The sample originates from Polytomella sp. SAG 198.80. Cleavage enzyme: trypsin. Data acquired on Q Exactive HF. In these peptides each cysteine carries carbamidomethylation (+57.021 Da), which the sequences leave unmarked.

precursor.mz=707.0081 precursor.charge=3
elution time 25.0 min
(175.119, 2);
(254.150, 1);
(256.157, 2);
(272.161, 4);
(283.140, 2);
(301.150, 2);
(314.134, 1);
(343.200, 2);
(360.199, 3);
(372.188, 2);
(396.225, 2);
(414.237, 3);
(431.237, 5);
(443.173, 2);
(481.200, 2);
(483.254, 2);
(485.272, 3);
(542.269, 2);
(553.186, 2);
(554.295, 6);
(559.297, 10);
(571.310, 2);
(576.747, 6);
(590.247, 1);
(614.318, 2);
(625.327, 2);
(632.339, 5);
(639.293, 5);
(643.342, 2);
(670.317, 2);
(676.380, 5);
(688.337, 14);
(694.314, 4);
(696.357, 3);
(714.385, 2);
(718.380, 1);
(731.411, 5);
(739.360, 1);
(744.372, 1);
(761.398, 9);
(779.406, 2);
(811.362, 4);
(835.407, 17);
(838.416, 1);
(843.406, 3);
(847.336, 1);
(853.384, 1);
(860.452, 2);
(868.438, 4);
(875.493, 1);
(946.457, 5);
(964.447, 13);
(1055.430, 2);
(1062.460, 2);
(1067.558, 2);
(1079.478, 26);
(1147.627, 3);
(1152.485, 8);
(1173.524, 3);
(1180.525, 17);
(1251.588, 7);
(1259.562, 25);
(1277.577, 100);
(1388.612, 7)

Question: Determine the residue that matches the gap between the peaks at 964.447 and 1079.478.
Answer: The gap amounts to 115.031; the matching residue is aspartate (D) at residue mass 115.027.

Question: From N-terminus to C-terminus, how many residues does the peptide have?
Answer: Peptide length = 21 residues.

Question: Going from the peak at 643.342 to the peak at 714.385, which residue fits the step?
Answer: The gap amounts to 71.043; the matching residue is alanine (A) at residue mass 71.037.

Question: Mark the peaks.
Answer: y(1)+ at 175.119, y(3)+ at 360.199, y(4)+ at 431.237, y(5)+ at 559.297, y(6)+ at 688.337, y(7)+ at 835.407, y(8)+ at 964.447, y(9)+ at 1079.478, y(10)+ at 1180.525, y(11)+ at 1277.577, y(11)++ at 639.293, y(16)++ at 853.384, b(3)+ at 272.161, b(4)+ at 343.200, b(5)+ at 414.237, b(6)+ at 485.272, b(8)+ at 643.342, b(9)+ at 714.385, y(5)-NH3+ at 542.269, y(9)-NH3+ at 1062.460, y(11)-H2O+ at 1259.562, y(12)-NH3+ at 1388.612, y(12)-H2O++ at 694.314, b(3)-H2O+ at 254.150, b(5)-H2O+ at 396.225, b(7)-H2O+ at 554.295, b(8)-H2O+ at 625.327, int AAAS at 301.150, int PTD at 314.134, int PTDEF at 590.247

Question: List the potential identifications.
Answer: SALAAASAAQPTDEFEQAANR (very high)

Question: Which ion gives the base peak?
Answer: m/z 1277.577 is identified as y(11)+, representing the last 11 residues (PTDEFEQAANR), charge 1+.